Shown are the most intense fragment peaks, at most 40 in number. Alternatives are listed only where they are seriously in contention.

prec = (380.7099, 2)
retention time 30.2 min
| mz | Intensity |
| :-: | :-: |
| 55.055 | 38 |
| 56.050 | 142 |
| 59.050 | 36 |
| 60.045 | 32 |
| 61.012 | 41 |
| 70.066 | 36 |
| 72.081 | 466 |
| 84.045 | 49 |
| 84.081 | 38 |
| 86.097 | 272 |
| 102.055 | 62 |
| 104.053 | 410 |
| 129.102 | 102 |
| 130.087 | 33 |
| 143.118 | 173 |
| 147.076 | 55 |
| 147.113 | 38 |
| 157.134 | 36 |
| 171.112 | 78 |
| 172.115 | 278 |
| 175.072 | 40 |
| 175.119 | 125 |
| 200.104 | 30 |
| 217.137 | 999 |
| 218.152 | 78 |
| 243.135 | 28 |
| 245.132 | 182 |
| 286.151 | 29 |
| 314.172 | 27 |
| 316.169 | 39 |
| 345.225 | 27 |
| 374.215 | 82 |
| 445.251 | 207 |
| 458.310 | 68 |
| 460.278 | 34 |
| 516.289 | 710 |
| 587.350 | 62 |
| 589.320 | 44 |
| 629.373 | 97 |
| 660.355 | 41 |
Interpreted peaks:
175.119 → y1 +R
374.215 → y3 +AQ
445.251 → y4 +A
516.289 → y5 +A
629.373 → y6 +L
245.132 → b2 +ML
316.169 → b3 +A
286.151 → y2-NH3
217.137 → a2
200.104 → internal-AQ
84.045 → imm Q-NH3
86.097 → imm L/I
104.053 → imm M
Interpretation: MLAAAQR (confident)
Modified residues: none
Chemical formula: C31H57N11O9S
Mass error: -1.2 ppm
Matched intensity: 60%
Backbone bonds with an ion: 5 of 6
Protein's organism: Pseudomonas aeruginosa
Neutral mass: 759.405 Da
Order not fixed by the main ion series: A5-Q6

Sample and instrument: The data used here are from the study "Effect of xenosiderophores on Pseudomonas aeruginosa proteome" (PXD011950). organism=Pseudomonas aeruginosa PAO1. The sample: strain: PAO1; material: cell lysate; medium: iron-starvation medium. The proteins underwent trypsin digestion. The measurements were made on Q Exactive.